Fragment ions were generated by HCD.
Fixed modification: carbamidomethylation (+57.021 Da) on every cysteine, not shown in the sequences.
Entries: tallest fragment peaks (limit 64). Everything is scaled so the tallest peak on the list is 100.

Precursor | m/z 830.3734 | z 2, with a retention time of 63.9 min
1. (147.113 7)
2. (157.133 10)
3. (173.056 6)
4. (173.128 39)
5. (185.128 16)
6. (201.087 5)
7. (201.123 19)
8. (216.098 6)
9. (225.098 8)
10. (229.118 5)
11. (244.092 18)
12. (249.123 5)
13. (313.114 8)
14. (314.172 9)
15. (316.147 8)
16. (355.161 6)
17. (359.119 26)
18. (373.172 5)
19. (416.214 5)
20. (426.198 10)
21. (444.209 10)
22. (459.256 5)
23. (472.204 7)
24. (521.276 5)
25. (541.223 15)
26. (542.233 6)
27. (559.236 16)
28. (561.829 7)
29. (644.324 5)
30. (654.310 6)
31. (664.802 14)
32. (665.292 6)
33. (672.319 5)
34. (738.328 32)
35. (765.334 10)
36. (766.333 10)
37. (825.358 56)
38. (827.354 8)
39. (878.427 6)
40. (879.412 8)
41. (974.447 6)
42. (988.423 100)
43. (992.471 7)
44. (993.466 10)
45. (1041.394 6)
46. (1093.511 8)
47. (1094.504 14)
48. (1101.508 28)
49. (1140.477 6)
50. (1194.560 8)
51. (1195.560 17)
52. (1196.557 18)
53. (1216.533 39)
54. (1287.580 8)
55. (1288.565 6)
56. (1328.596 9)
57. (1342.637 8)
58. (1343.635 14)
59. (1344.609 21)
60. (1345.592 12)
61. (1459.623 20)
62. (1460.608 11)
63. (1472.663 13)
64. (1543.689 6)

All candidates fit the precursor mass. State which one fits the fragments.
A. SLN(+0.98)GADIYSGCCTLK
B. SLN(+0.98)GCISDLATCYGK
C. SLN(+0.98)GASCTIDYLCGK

Candidate A. b and y ion matches: 15 for A, 7 for B and 9 for C.

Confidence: 0.99
Peaks accounted for: y1 = 147.113 | y4 = 521.276 | y6 = 738.328 | y7 = 825.358 | y8 = 988.423 | y9 = 1101.508 | y10 = 1216.533 | y11 = 1287.580 | y13 = 1459.623 | b2 = 201.123 | b3 = 316.147 | b4 = 373.172 | b5 = 444.209 | b6 = 559.236 | b7 = 672.319 | b4-H2O = 355.161 | b5-H2O = 426.198 | b6-H2O = 541.223 | b7-H2O = 654.310 | a2 = 173.128 | a5 = 416.214 | a7 = 644.324 | internal-N(+0.98)G = 173.056 | internal-LN(+0.98) = 229.118 | internal-N(+0.98)GA = 244.092 | internal-N(+0.98)GAD = 359.119